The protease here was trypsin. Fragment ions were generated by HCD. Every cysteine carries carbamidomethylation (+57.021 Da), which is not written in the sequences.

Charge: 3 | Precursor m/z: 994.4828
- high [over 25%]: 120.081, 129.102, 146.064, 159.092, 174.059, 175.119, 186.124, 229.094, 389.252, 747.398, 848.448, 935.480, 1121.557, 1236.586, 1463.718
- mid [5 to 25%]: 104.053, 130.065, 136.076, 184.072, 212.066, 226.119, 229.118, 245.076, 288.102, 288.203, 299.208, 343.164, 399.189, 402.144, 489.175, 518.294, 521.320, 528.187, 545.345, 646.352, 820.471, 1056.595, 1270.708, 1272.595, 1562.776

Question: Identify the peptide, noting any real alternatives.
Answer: (ac)-MNNSGADEIGKLFVGGLDWSTTQETLR
P(correct): 99%

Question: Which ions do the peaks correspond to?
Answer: 104.053 [immonium M], 120.081 [immonium F], 146.064 [a1], 159.092 [immonium W], 174.059 [b1], 175.119 [y1], 186.124 [y3-H2O++], 229.094 [int NN], 229.118 [int LD], 245.076 [int DE], 288.102 [b2], 288.203 [y2], 299.208 [int IGK], 343.164 [int GGLD], 389.252 [y3], 402.144 [b3], 489.175 [b4], 518.294 [y4], 528.187 [b5-H2O], 646.352 [y5], 747.398 [y6], 848.448 [y7], 935.480 [y8], 1121.557 [y9], 1236.586 [y10], 1272.595 [b12], 1463.718 [y13], 1562.776 [y14]

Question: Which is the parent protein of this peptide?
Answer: DAZ-associated protein 1 (DAZAP1, Q96EP5), residues 1 to 27.

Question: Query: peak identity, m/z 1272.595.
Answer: The ion b12 gives the peak at m/z 1272.595; it corresponds to the first 12 residues (MNNSGADEIGKL), charge 1+.